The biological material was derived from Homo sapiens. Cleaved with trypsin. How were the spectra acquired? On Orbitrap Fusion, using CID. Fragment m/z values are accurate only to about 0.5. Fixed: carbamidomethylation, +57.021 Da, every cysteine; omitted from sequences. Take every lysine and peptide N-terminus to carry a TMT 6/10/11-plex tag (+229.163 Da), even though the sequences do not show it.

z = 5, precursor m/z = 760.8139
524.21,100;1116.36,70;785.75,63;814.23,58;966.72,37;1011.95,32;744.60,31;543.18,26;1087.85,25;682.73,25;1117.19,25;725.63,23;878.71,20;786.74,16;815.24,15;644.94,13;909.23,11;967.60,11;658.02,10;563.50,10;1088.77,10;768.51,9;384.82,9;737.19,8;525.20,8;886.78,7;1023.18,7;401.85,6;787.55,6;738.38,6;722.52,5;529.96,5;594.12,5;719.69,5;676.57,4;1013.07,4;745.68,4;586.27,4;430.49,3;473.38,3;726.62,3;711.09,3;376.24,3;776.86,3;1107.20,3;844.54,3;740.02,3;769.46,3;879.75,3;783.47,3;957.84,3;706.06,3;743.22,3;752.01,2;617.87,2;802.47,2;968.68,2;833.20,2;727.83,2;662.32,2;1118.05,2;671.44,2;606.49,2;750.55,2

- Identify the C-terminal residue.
  Lysine, i.e. K.

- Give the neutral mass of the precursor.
  Take the m/z, subtract 1.00728, multiply what remains by 5, and you get 3799.033 Da.

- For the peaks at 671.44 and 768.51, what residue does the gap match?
  Peak-to-peak difference 97.07; matches proline (P), residue mass 97.05.

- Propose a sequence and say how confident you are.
  KEQTLQGAEEDEDLEGPPSYKPPTPK
Confidence: confident
Runners-up: none in contention

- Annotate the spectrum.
  1116.36 (b16 2+) | 785.75 (y10 2+) | 814.23 (y11 2+) | 966.72 (b13 2+) | 1011.95 (b21 3+) | 1087.85 (b15 2+) | 878.71 (y12 2+) | 644.94 (y7 2+) | 658.02 (b8 2+) | 563.50 (y6 2+) | 768.51 (y5) | 384.82 (y5 2+) | 737.19 (y9 2+) | 376.24 (y1) | 844.54 (b3) | 769.46 (y5 iso1) | 671.44 (y4) | 750.55 (y5-H2O)

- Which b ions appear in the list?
  b3, b8, b13, b15, b16 and b21.

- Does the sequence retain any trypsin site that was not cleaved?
  Cleavage did not occur after K1; the total is 1.

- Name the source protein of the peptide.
  Nectin-2 (NECTIN2, Q92692), residues 387 to 412.

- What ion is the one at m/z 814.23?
  The signal at m/z 814.23 is annotated y11 2+: the last 11 residues (GPPSYKPPTPK), charge 2+.